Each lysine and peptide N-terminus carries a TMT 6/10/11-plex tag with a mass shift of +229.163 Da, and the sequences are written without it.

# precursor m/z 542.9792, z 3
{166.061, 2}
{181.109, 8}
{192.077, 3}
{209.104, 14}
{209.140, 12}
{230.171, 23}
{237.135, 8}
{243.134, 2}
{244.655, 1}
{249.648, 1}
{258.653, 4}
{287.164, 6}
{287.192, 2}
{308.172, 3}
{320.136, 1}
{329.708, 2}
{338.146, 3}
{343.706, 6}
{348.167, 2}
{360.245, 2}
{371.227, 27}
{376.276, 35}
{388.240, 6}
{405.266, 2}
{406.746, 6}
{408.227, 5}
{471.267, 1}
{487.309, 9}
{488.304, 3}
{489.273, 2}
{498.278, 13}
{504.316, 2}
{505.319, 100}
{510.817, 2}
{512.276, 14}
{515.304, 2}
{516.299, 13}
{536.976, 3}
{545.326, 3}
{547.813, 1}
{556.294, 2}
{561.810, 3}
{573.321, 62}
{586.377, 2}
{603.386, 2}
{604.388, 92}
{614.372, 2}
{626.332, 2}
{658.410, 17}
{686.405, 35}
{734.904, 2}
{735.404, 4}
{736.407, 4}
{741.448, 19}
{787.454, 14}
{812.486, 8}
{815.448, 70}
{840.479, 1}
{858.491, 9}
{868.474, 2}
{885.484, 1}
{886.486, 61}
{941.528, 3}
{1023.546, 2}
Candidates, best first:
#1 GTQGLEAHVEK (99%)
PTMs: only the fixed ones
Backbone bonds with an ion: 10 of 10
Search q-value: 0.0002
Protein: Black, isoform A (Adc, Q24062)
Residues: 454-464
Matched peaks:
int AH-28 181.11
int AH 209.10
int HV-28 209.14
whole tag 230.17
int HV 237.14
int LE 243.13
b1 287.19
int AHV 308.17
int EAH-18 320.14
int EAH 338.15
a2 360.25
y4^2 371.23
y1 376.28
b2 388.24
y5^2 406.75
y6^2 471.27
y2-18 487.31
a3 488.30
y2 505.32
b8^2 512.28
b3 516.30
precursor-18^3 536.98
a4 545.33
y8-17^2 547.81
b4-17 556.29
b9^2 561.81
b4 573.32
y3-18 586.38
y3 604.39
b10^2 626.33
a5 658.41
b5 686.41
y4 741.45
a6 787.45
y5 812.49
b6 815.45
a7 858.49
b7-18 868.47
b7 886.49
y6 941.53
b8 1023.55

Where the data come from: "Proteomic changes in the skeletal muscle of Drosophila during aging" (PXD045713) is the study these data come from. The origin of the sample is Drosophila melanogaster. Conditions of this sample: run type: fraction series; strain: w1118; material: thorax (skeletal muscle), male; mixed conditions: age 1 week and 8 weeks; fraction: 9. The sample was digested using trypsin. Spectra from Orbitrap Fusion, fragmentation method HCD.